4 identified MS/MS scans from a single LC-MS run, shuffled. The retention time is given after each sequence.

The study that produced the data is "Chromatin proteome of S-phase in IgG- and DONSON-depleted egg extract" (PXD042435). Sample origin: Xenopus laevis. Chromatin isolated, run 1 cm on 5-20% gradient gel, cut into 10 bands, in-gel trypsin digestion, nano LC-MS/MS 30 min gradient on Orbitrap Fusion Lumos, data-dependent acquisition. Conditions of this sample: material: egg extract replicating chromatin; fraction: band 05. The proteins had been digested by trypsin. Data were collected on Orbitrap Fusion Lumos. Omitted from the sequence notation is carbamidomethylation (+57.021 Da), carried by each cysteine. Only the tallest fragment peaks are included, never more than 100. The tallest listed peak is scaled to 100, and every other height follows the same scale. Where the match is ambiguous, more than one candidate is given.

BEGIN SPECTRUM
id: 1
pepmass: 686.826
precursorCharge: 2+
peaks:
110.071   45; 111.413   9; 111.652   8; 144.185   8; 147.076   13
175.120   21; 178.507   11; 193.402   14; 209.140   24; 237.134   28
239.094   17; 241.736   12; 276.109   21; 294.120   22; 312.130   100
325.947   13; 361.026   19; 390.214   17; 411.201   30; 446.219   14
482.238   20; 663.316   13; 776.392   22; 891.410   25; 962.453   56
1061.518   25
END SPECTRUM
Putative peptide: SSHVADLSADQSR
Probability: 99%
Fragment annotation: 175.120 y1; 390.214 y3; 663.316 y6; 776.392 y7; 891.410 y8; 446.219 y8^2; 962.453 y9; 1061.518 y10; 312.130 b3; 411.201 b4; 482.238 b5; 294.120 b3-18; 147.076 a2; 209.140 internal HV-28; 237.134 internal HV; 110.071 imm H
RT: 13.7 min

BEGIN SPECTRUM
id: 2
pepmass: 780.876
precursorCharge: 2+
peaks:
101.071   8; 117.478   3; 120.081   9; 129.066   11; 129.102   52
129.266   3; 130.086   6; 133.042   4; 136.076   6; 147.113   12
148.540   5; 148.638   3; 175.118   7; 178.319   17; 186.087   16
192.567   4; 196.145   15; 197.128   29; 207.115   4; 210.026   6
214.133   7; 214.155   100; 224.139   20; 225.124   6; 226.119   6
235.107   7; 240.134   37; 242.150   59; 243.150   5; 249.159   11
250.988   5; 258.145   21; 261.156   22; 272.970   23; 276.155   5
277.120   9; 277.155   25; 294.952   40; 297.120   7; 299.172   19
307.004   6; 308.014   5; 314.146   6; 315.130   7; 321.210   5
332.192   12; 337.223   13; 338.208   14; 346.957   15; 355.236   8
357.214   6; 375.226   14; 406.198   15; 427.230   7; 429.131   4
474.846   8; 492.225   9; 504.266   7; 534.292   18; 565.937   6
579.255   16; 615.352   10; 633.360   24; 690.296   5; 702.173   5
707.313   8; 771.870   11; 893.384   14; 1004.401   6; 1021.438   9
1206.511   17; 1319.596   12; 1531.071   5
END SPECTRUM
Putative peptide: QIIGQQGEQSCANK
Probability: 99%
Fragment annotation: 147.113 y1; 261.156 y2; 332.192 y3; 492.225 y4; 579.255 y5; 707.313 y6; 893.384 y8; 1021.438 y9; 1206.511 y11; 1319.596 y12; 242.150 b2; 355.236 b3; 129.102 y1-18; 130.086 y1-17; 690.296 y6-17; 1004.401 y9-17; 224.139 b2-18; 225.124 b2-17; 337.223 b3-18; 338.208 b3-17; 101.071 a1; 214.155 a2; 771.870 precursor-18^2; 297.120 internal QGE-18; 299.172 internal IGQ; 314.146 internal GQQ; 315.130 internal QGE; 427.230 internal IGQQ; 133.042 imm C(cam)
RT: 14.0 min

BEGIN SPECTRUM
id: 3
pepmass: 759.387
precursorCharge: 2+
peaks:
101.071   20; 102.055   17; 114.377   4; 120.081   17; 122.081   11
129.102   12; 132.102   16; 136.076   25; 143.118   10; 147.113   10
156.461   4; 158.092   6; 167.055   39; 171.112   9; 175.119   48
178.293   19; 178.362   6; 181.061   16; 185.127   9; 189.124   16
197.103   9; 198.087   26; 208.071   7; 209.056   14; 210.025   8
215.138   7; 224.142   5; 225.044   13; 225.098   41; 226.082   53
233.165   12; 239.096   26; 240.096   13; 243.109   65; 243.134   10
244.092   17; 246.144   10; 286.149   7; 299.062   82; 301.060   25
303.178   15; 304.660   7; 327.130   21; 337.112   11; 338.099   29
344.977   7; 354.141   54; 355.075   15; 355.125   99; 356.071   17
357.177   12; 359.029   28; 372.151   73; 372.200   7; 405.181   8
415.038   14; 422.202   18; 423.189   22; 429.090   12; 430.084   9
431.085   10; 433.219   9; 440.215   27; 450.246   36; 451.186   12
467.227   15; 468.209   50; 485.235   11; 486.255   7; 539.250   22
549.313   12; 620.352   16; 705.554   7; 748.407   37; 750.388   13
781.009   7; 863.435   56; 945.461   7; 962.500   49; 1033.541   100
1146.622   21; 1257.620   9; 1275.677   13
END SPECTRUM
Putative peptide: QNEIAVDQAVFQR
Probability: 99%
Fragment annotation: 175.119 y1; 303.178 y2; 450.246 y3; 549.313 y4; 620.352 y5; 748.407 y6; 863.435 y7; 962.500 y8; 1033.541 y9; 1146.622 y10; 1275.677 y11; 243.109 b2; 372.151 b3; 485.235 b4; 158.092 y1-17; 286.149 y2-17; 433.219 y3-17; 225.098 b2-18; 226.082 b2-17; 354.141 b3-18; 355.125 b3-17; 467.227 b4-18; 468.209 b4-17; 539.250 b5-17; 101.071 a1; 750.388 precursor-18^2; 143.118 internal AV-28; 171.112 internal AV; 185.127 internal IA; 215.138 internal EI-28; 243.134 internal EI; 244.092 internal NE; 357.177 internal NEI; 102.055 imm E; 120.081 imm F
RT: 21.7 min

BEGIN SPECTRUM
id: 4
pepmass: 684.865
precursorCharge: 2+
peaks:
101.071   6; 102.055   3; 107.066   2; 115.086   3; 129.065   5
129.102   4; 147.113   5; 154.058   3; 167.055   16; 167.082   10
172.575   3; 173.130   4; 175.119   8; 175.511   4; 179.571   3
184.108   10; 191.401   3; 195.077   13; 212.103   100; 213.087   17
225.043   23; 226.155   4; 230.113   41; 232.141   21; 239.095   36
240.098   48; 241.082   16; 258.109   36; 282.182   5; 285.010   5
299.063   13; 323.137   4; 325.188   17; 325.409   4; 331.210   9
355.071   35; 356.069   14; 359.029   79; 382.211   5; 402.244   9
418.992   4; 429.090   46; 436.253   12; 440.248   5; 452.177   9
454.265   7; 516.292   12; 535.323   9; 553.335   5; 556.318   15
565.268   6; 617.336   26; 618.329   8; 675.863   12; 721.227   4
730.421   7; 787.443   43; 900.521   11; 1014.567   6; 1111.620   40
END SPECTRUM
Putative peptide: QEPNLGLTNAVGR
Probability: 99%
Fragment annotation: 175.119 y1; 232.141 y2; 331.210 y3; 402.244 y4; 516.292 y5; 617.336 y6; 730.421 y7; 787.443 y8; 900.521 y9; 1014.567 y10; 1111.620 y11; 556.318 y11^2; 258.109 b2; 240.098 b2-18; 241.082 b2-17; 452.177 b4-17; 565.268 b5-17; 101.071 a1; 230.113 a2; 675.863 precursor-18^2; 184.108 internal PN-28; 212.103 internal PN; 325.188 internal PNL; 382.211 internal PNLG; 102.055 imm E
RT: 20.4 min